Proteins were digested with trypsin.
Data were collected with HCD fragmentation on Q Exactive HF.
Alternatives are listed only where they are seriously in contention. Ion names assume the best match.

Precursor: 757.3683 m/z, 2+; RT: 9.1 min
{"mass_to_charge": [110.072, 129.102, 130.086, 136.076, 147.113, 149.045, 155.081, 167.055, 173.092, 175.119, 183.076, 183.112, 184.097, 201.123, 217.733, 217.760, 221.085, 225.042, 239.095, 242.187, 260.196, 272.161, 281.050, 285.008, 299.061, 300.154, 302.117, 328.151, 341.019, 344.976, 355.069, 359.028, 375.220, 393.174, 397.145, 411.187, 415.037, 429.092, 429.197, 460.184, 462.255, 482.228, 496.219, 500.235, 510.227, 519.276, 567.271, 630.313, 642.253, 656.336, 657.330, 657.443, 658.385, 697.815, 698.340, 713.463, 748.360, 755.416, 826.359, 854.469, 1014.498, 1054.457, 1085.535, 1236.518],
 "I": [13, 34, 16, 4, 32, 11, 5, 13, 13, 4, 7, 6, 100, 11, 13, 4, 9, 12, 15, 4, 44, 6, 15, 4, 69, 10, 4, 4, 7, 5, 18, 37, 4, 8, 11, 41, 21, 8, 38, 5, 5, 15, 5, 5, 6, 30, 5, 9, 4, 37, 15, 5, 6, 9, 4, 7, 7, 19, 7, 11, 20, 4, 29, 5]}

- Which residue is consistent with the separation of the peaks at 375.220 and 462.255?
  Peak-to-peak difference 87.035; matches serine (S), residue mass 87.032.

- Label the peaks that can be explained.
  110.072 Imm-H | 129.102 y1-18 | 130.086 y1-17 | 147.113 y1 | 173.092 a2 | 183.076 b2-18 | 242.187 y2-18 | 260.196 y2 | 272.161 int AK[Succinyl]-28 | 300.154 int AK[Succinyl] | 375.220 y3 | 397.145 int HGSD | 411.187 b3-18 | 429.197 b3 | 460.184 int K[Succinyl]AC[Carbamidomethyl] | 462.255 y4 | 482.228 b4-18 | 500.235 b4 | 519.276 y5 | 642.253 b5-18 | 656.336 y6 | 657.330 y11^2 | 748.360 parent-18^2 | 854.469 y8 | 1014.498 y9 | 1085.535 y10 | 1236.518 b11-18

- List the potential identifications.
  EAK[Succinyl]AC[Carbamidomethyl]VVHGSDLK
ID confidence: near certain
Next best: -

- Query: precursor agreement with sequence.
  The calculated m/z equals 757.3694; accordingly, the error equals -1.4 ppm.

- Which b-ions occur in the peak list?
  b3 and b4.

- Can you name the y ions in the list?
  y1, y2, y3, y4, y5, y6, y8, y9, y10 and y11.

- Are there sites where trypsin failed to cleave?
  Count: 0.